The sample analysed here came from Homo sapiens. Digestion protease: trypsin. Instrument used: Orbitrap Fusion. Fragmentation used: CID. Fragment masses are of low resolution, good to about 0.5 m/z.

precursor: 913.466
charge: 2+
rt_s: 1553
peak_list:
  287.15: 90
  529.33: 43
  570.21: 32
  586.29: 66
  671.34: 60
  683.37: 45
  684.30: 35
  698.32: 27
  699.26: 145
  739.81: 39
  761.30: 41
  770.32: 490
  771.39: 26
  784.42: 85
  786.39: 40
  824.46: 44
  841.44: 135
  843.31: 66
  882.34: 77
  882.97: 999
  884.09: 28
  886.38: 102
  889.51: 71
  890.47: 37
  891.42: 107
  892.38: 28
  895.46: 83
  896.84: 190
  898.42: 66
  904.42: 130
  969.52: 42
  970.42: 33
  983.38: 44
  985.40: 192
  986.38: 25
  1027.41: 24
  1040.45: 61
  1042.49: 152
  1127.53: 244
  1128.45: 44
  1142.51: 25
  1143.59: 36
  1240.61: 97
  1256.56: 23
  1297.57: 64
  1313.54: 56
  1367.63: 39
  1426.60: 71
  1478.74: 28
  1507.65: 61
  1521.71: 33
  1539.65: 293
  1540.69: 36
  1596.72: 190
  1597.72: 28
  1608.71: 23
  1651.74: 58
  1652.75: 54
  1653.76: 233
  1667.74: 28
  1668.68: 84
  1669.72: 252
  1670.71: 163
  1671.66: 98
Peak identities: 770.32 (y17^2), 1539.65 (y17), 1127.53 (y13), 985.40 (b9), 1042.49 (b10), 699.26 (b5), 841.44 (y9), 904.42 (prec-H2O^2), 886.38 (a8), 1240.61 (b12), 287.15 (b1), 784.42 (y8), 895.46 (y10-NH3), 1426.60 (y16), 843.31 (b7), 586.29 (y6), 1297.57 (b13), 1040.45 (y12), 1507.65 (b15), 671.34 (a5), 1651.74 (b17), 1313.54 (y15), 1652.75 (b17 iso1), 1128.45 (y13 iso1), 824.46 (y9-NH3), 983.38 (y11), 529.33 (y5), 761.30 (y17-H2O^2), 786.39 (b6), 1540.69 (y17 iso1), 1521.71 (y17-H2O), 570.21 (b4), 986.38 (b9 iso1), 1256.56 (y14)
Interpretation: (tmt)-GP(ox)P(ox)GESGAAGPTGPIGSR
Probability correct: 0.90
Also possible: none close
Modifications: a TMT 6/10/11-plex tag on the N-terminus, oxidation on P2 and oxidation on P3 | Matched intensity: 51% | Bonds covered: 13 of 17 | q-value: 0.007 | Protein: Collagen alpha-2(I) chain (COL1A2, P08123) | Precursor neutral mass: 1824.917 Da